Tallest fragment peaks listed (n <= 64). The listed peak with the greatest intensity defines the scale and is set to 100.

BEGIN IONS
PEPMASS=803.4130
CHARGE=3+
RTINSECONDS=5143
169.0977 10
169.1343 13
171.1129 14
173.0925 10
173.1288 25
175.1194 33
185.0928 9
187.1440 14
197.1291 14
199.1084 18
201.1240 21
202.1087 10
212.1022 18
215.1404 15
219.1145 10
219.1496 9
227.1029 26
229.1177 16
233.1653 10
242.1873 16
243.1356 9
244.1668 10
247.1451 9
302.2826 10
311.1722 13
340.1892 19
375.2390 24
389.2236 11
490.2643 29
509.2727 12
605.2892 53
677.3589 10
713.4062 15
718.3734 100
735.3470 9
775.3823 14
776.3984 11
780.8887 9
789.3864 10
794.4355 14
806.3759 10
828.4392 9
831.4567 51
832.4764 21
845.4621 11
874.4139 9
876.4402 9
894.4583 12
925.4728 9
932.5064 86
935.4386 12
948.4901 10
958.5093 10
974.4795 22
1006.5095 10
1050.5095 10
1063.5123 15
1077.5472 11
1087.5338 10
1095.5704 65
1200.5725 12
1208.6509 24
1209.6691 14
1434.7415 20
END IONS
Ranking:
1) LKM[Oxidation]PAGVC[Propionamide]SPELYTLLDDLSR, favoured
Neutral mass: 2407.217 Da
Ions assigned: y1+ +R at 175.1194, y3+ +LS at 375.2390, y4+ +D at 490.2643, y5+ +D at 605.2892, y6+ +L at 718.3734, y7+ +L at 831.4567, y8+ +T at 932.5064, y9+ +Y at 1095.5704, y10+ +L at 1208.6509, y12+ +PE at 1434.7415, b2+ +LK at 242.1873, b3+ +M[Oxidation] at 389.2236, b7+ at 713.4062, b9+ +C[Propionamide]S at 974.4795, b11+ +PE at 1200.5725, b14++ +LYT at 789.3864, y9-H2O+ at 1077.5472, b14-NH3++ at 780.8887, internal PA at 169.0977, internal LS-CO at 173.1288, internal SP at 185.0928, internal TL-CO at 187.1440, internal TL-H2O at 197.1291, internal PE-CO at 199.1084, internal LS at 201.1240, internal TL at 215.1404, internal PE at 227.1029, internal LD at 229.1177, internal EL at 243.1356, internal PEL at 340.1892

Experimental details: This one is from Ectocarpus siliculosus. Proteins were subjected to digestion with trypsin. Instrument: Q Exactive HF-X, HCD.